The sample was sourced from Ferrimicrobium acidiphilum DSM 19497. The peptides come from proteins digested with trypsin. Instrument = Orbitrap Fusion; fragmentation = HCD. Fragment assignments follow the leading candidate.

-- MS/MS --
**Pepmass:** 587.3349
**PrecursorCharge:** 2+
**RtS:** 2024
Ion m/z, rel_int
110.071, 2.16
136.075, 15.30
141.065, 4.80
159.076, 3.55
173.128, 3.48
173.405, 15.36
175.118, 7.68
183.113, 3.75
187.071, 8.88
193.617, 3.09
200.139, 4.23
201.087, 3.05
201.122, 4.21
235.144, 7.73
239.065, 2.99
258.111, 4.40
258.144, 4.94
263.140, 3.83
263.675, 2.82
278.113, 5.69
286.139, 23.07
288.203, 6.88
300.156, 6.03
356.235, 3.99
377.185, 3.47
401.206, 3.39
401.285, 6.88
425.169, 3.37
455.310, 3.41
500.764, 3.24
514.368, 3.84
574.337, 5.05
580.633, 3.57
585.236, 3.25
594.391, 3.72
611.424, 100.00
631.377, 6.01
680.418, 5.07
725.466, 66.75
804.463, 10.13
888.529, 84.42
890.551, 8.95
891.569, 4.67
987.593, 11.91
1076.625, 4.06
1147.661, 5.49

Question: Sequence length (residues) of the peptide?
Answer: 10 residues.

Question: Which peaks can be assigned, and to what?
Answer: 136.075 [immonium Y], 159.076 [a2], 175.118 [y1], 187.071 [b2], 235.144 [VY-CO internal], 258.144 [a3], 263.140 [VY internal], 278.113 [YN internal], 286.139 [b3], 288.203 [y2], 401.285 [y3], 514.368 [y4], 594.391 [y5-NH3], 611.424 [y5], 725.466 [y6], 888.529 [y7], 987.593 [y8]

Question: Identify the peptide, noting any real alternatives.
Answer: ADVYNPLILR (confidence 0.99)

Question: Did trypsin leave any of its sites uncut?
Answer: Zero.